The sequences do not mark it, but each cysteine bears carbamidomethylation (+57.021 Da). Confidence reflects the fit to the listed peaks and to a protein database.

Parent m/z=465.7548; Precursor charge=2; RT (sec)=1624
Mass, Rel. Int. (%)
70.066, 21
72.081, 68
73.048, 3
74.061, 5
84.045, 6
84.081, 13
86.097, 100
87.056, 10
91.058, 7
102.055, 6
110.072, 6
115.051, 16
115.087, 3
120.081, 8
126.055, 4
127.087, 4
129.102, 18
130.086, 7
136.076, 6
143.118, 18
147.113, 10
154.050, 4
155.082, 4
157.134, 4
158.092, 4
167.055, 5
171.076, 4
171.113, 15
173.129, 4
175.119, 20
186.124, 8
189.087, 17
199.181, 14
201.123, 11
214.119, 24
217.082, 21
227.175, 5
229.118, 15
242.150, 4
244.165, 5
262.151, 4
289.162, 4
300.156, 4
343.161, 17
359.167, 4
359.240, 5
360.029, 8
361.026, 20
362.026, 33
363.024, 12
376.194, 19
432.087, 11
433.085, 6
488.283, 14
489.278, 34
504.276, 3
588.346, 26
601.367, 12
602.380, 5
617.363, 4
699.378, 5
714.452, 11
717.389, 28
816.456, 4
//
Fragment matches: y1 +R at 175.119, y2 +N at 289.162, y3 +S at 376.194, y4 +I at 489.278, y5 +V at 588.346, y6 +E at 717.389, y7 +V at 816.456, b1 +(+43.01)-A at 115.051, b2 +V at 214.119, b3 +E at 343.161, y1-NH3 at 158.092, y3-NH3 at 359.167, y6-H2O at 699.378, a1 at 87.056, a2 at 186.124, int(IS-CO) at 173.129, int(IS) at 201.123, int(VE) at 229.118, imm(V) at 72.081, imm(E-H2O) at 84.045, imm(L/I) at 86.097, imm(E) at 102.055
Top hit: (+43.01)-AVEVISNR
P(correct): 0.90
Mods: carbamylation on the N-terminus
Theoretical neutral mass: 929.4930 Da
Precursor mass error: +2.2 ppm
Share of listed intensity explained: 53%
Bond coverage: 7 of 7
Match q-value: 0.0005
Observed mass: 929.495 Da
Order not shown by the fragments: none

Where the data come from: The sample derives from Mus musculus. The sample: strain: RAW264.7; material: macrophage cell line whole-cell lysate; time: 20 minutes; extract: anti-Gpr54 immunoprecipitation, on-bead tryptic digest. Cleavage enzyme: trypsin. The fragmentation method was HCD, and the measurements were made on Q Exactive.